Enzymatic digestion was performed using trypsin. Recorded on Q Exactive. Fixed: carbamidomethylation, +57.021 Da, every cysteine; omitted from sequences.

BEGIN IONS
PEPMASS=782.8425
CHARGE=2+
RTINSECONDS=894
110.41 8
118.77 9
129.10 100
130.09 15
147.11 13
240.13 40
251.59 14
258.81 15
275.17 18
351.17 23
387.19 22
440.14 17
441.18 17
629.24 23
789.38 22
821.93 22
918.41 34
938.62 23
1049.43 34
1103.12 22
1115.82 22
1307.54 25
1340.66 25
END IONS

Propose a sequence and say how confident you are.
EKEEMEQQEEQK, probability 0.99

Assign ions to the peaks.
* 147.11 = y1
* 275.17 = y2
* 789.38 = y6
* 918.41 = y7
* 1307.54 = y10
* 387.19 = b3
* 129.10 = y1-H2O
* 130.09 = y1-NH3
* 240.13 = b2-H2O